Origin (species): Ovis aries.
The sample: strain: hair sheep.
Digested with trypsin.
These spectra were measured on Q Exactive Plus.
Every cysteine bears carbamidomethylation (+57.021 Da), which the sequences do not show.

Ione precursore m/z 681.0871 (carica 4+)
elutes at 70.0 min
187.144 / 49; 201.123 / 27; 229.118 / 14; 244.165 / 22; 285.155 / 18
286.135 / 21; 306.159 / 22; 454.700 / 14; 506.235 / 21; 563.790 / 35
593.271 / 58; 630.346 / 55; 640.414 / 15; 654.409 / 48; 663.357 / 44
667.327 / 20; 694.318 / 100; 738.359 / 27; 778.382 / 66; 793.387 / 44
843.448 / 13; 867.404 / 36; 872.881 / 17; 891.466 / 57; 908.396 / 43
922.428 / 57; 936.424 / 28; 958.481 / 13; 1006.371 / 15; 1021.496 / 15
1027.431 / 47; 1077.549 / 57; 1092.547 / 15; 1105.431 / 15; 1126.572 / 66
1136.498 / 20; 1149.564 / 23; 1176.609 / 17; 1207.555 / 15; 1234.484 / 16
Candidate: ALVHDMAECIVGDIAPADNVPKEEK (very likely)
Modified residues: only the fixed ones
Molecular formula: C116H189N31O40S2
Monoisotopic mass: 2720.3150 Da
Precursor mass error: +1.6 ppm
Explained intensity: 24%
Measured neutral mass: 2720.319 Da
Peptide ends: one end was not made by the enzyme
Stretches of unproven order: A1-M6, I10-A15, P16-A17, N19-V20, P21-K25
Identified fragments: 630.346 is y5 | 843.448 is y7 | 958.481 is y8 | 1126.572 is y10 | 563.790 is y10++ | 667.327 is b6 | 738.359 is b7 | 867.404 is b8 | 1027.431 is b9